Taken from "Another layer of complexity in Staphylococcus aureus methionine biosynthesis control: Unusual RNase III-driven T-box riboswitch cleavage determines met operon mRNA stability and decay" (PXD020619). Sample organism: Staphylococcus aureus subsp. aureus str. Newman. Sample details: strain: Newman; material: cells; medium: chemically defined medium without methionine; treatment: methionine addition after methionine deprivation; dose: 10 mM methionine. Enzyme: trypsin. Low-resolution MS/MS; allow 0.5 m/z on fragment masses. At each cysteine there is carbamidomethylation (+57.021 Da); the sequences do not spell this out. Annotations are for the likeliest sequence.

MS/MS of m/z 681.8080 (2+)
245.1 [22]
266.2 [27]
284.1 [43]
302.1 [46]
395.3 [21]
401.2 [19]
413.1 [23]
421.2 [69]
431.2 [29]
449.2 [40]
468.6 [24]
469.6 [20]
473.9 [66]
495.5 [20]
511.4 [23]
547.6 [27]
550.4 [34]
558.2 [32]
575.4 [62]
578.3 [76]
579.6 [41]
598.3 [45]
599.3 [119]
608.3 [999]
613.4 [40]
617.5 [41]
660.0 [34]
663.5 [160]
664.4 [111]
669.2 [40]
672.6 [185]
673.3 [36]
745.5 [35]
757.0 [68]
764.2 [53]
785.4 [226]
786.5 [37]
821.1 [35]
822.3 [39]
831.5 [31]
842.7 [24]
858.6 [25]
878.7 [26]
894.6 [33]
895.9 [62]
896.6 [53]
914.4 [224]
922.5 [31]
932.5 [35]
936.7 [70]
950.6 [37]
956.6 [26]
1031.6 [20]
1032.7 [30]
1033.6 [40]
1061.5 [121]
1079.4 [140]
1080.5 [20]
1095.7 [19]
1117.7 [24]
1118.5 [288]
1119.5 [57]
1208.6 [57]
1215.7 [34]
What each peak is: 413.1 [y(3)] | 599.3 [y(4)] | 785.4 [y(6)] | 914.4 [y(7)] | 1061.5 [y(8)] | 1118.5 [y(9)] | 1215.7 [y(10)] | 608.3 [y(10)^2] | 245.1 [b(2)] | 302.1 [b(3)] | 449.2 [b(4)] | 578.3 [b(5)] | 950.6 [b(8)] | 1079.4 [b(9)] | 1208.6 [b(10)] | 266.2 [y(2)-H2O] | 395.3 [y(3)-H2O] | 431.2 [b(4)-H2O] | 932.5 [b(8)-H2O] | 421.2 [a(4)] | 672.6 [prec-H2O^2] | 786.5 [y(6) iso1] | 1080.5 [b(9) iso1] | 1119.5 [y(9) iso1]
Leading candidate: FPGFEGEWEEK(+8)
Conf.: 0.99
PTMs: a heavy SILAC label on K11
Chemical formula: C58[13C]6H83N11[15N]2O20
Bond coverage: 9 of 10
Protein's organism: Staphylococcus aureus
Order not shown by the fragments: G6-E7